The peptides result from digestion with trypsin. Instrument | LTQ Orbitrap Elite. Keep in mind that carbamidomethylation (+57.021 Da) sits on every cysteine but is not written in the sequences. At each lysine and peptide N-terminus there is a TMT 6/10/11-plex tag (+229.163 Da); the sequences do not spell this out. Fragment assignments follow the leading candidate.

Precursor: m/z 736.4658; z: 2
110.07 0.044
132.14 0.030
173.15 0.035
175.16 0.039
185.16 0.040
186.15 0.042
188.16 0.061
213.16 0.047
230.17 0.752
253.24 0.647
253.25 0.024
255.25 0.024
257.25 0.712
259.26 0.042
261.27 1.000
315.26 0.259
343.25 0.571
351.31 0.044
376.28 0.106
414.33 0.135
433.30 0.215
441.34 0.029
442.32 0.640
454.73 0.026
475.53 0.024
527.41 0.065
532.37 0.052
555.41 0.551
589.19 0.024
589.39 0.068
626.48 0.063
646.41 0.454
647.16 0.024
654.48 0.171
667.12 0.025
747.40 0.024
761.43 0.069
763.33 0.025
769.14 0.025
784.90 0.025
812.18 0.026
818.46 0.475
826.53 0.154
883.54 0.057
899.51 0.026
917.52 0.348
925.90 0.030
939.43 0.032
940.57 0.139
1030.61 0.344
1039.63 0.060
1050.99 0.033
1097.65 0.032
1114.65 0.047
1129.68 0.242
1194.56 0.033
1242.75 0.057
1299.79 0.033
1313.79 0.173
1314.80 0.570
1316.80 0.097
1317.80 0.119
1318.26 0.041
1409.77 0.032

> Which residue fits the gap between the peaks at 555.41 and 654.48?
For a gap of 99.07, the match is valine (V), with residue mass 99.07.

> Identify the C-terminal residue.
K, lysine.

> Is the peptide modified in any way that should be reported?
Negative.

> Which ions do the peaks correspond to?
  376.28 y1+ +K
  433.30 y2+ +G
  532.37 y3+ +V
  589.39 y4+ +G
  646.41 y5+ +G
  761.43 y6+ +D
  818.46 y7+ +G
  917.52 y8+ +V
  1030.61 y9+ +L
  1129.68 y10+ +V
  343.25 b1+ +L
  442.32 b2+ +V
  555.41 b3+ +L
  654.48 b4+ +V
  826.53 b6+ +GD
  883.54 b7+ +G
  940.57 b8+ +G
  1039.63 b9+ +V
  899.51 y8-H2O+
  315.26 a1+
  414.33 a2+
  527.41 a3+
  626.48 a4+
  185.16 internal VL-CO
  213.16 internal VL
  230.17 whole tag

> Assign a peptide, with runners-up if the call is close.
LVLVGDGGVGK (high)

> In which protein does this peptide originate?
GTP-binding nuclear protein (MGAL_10B061230, A0A140H125), residues 11 to 21.

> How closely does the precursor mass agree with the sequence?
theoretical_mz=736.4661; error=-0.3 ppm.

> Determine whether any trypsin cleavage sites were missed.
No, none.